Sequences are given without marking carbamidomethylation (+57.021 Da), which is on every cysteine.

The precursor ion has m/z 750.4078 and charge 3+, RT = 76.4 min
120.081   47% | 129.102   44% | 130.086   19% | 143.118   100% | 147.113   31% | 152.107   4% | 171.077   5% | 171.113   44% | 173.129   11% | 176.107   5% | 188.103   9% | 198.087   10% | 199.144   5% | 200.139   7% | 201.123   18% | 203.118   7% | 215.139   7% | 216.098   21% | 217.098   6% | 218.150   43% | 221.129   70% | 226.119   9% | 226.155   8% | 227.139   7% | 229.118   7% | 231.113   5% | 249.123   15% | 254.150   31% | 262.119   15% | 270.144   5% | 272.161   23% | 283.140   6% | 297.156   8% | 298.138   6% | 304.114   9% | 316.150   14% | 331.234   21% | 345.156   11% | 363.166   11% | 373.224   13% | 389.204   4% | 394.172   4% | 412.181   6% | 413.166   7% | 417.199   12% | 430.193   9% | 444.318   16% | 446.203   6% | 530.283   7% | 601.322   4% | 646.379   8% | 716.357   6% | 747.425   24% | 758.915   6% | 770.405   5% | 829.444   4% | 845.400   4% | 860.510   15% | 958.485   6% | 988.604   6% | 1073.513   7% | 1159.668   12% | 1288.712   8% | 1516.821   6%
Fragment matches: 120.08: imm F | 129.10: y1-H2O | 130.09: y1-NH3 | 143.12: a2 | 147.11: y1 | 171.11: b2 | 188.10: int. NT-CO | 198.09: int. NT-H2O | 200.14: y2-H2O | 201.12: y2-NH3 | 215.14: int. LT | 216.10: int. NT | 218.15: y2 | 221.13: int. TF-CO | 229.12: int. DL | 231.11: int. TF-H2O | 249.12: int. TF | 254.15: b3-H2O | 262.12: int. FN | 272.16: b3 | 298.14: int. TVD-H2O | 304.11: int. TSD | 316.15: int. TVD | 331.23: y3 | 345.16: int. TFN-H2O | 363.17: int. TFN | 417.20: int. ITSD | 430.19: int. NTVD | 444.32: y4 | 646.38: y6 | 716.36: b7-NH3 | 747.43: y7 | 758.92: y14 2+ | 860.51: y8 | 988.60: y9 | 1073.51: b10-NH3 | 1159.67: y11 | 1288.71: y12 | 1516.82: y14
Rank 1: GLTFNTVDLEGNKITSDILAK (prob. 99%)
Molecular formula: C99H165N25O34; Mass error: +2.9 ppm; Explained intensity: 83%; Protein's organism: Treponema denticola; Residues whose order the peaks leave open: G1-L2, F4-V7, D8-L9, G11-N12, S16-D17

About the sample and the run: Sample species: Treponema denticola ATCC 35405. The sample: strain: ATCC 35405. Digest: trypsin. Recorded with HCD fragmentation (instrument: Q Exactive).